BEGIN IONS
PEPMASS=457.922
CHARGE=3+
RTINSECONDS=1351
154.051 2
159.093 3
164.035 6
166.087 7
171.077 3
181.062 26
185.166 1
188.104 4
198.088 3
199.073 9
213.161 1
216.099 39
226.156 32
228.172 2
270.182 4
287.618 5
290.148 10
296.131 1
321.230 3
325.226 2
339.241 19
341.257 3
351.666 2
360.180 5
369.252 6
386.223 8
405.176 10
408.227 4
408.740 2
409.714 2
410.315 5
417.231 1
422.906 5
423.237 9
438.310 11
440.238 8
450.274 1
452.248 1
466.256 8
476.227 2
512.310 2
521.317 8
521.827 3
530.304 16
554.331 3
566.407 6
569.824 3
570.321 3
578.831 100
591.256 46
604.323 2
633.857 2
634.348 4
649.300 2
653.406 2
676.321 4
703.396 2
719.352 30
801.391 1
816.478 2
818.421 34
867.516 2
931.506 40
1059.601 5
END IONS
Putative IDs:
- SQPKIVKWDRD (prob. 99%)
PTMs: none | Chemical formula: C61H98N18O18 | Monoisotopic mass: 1370.7306 Da | Cleavages seen: 8 of 10 | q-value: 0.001 | Species: Homo sapiens
Assigned peaks: 159.093: imm. W | 185.166: int(IV-CO) | 188.104: a2 | 198.088: b2-H2O | 199.073: b2-NH3 | 213.161: int(IV) | 216.099: b2 | 226.156: int(PK) | 228.172: int(VK) | 287.618: y4-NH3^2 | 290.148: y2 | 296.131: y4^2 | 339.241: int(PKI) | 341.257: int(KIV) | 351.666: y5-NH3^2 | 360.180: y5^2 | 386.223: y9^3 | 405.176: y3 | 409.714: y6^2 | 423.237: b4-H2O | 438.310: int(PKIV) | 452.248: parent-NH3^3 | 466.256: y7^2 | 530.304: y8^2 | 554.331: b5 | 566.407: int(PKIVK) | 569.824: y9-H2O^2 | 570.321: y9-NH3^2 | 578.831: y9^2 | 591.256: y4 | 633.857: y10-H2O^2 | 634.348: y10-NH3^2 | 653.406: b6 | 719.352: y5 | 801.391: y6-NH3 | 818.421: y6 | 931.506: y7 | 1059.601: y8

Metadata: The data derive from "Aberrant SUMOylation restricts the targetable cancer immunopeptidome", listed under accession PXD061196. The origin of the sample is Homo sapiens. Sample conditions: strain: Karpas-1106P; material: cells (cell line); health: primary mediastinal large B-cell lymphoma; extract: HLA class-I bound peptides (W6/32 immunopurification). Was there a digestion step? No, the peptides were measured without protease treatment. Data were collected with HCD fragmentation on Q Exactive.